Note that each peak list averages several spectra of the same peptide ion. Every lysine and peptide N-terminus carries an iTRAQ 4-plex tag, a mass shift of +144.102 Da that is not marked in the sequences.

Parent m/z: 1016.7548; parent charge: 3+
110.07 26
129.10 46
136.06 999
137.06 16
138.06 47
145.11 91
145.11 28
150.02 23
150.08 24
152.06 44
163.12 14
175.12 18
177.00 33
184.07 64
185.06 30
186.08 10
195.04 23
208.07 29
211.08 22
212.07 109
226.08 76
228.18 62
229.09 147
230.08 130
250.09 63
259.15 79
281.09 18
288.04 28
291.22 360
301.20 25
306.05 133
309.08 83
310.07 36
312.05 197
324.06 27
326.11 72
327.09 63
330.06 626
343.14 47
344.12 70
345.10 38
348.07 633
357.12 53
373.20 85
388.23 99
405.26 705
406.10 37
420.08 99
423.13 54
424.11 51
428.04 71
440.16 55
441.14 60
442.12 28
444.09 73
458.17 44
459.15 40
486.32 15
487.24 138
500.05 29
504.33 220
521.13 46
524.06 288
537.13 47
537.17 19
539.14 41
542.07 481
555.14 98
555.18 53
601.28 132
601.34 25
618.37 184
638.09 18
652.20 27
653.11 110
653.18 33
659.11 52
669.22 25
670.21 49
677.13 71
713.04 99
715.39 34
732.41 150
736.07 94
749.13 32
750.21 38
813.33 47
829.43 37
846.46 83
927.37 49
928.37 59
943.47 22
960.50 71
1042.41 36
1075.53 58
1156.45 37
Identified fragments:
ion	m/z
y1+ +K	291.22
y2+ +N	405.26
y3+ +V	504.33
y4+ +N	618.37
y5+ +N	732.41
y6+ +N	846.46
y7+ +N	960.50
y8+ +D	1075.53
b1+ +N	259.15
b2+ +N	373.20
b3+ +N	487.24
b4+ +N	601.28
y2-NH3+	388.23
y3-H2O+	486.32
y4-NH3+	601.34
y5-NH3+	715.39
y6-NH3+	829.43
y7-NH3+	943.47
b6-NH3+	813.33
b7-NH3+	927.37
int NNN	343.14
int NND	344.12
int DND	345.10
int NNND	458.17
int NDND	459.15
tag ion	145.11
Candidate sequences:
* NNNNDNNNNDNDNNDNDNNNNVNK - very high
Chemical formula: C107[13C]6H174N44[15N]2O54
Intensity explained: 31%
Residues whose order the peaks leave open: D5-N16

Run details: Species: Plasmodium falciparum. Fragmentation was carried out by HCD.